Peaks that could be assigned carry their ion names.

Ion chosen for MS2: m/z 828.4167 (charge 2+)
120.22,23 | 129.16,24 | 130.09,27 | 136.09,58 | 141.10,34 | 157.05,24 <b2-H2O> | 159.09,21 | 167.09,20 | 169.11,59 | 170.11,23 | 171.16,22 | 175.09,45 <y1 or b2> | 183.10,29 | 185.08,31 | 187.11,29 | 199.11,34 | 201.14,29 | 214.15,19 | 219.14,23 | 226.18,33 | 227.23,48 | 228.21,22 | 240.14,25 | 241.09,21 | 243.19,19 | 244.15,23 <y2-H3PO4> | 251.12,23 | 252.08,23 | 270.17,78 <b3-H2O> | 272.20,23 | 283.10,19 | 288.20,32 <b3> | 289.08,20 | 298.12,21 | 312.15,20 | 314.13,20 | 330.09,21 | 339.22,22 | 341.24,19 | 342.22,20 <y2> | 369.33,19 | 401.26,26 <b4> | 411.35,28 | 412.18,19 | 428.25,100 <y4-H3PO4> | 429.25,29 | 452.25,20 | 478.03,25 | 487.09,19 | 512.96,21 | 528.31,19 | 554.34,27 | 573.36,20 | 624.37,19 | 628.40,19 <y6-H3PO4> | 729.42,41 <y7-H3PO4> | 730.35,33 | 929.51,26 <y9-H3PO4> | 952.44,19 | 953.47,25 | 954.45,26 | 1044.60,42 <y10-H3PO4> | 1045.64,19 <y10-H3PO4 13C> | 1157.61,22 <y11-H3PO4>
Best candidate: SSLLLDTVTSIPSS[Phospho]R
Conf.: uncertain, 50%
Runners-up: SSLLLDTVTSIPS[Phospho]SR, outside chance, 25%; SSLLLDTVTS[Phospho]IPSSR, outside chance, 15%; SSLLLDTVT[Phospho]SIPSSR, outside chance, 10%
Localization is not certain.
From protein: Microtubule-associated protein 1A (Map1a, Q9QYR6)
Location: 864-878
Species: Mus musculus
Precursor neutral mass: 1654.819 Da

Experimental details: This sample is of Mus musculus origin. The data come from Orbitrap Fusion Lumos. Fragment m/z values are accurate only to about 0.5.